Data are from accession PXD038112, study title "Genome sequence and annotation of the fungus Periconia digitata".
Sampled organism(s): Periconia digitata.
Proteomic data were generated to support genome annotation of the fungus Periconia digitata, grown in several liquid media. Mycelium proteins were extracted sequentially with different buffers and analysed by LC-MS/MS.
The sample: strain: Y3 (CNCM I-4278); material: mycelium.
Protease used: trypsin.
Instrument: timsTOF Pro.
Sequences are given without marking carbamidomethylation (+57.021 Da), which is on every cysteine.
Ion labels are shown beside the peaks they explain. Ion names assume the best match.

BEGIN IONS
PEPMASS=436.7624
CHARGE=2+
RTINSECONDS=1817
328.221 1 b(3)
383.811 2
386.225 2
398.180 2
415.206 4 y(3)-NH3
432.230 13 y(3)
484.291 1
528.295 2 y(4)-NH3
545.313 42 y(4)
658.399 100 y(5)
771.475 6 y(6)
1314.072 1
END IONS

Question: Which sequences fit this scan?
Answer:
* TLIIWAR - 0.90

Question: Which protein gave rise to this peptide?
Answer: Polyketide synthase (PDIGIT_LOCUS13722, A0A9W4USX0), residues 2066 to 2072.

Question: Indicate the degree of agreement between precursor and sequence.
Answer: The m/z calculates to 436.7713, so the error is -20.3 ppm.

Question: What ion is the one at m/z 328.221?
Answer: The peak at m/z 328.221 comes from b(3), that is, the first 3 residues (TLI), charge 1+.

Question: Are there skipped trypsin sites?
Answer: Count: 0.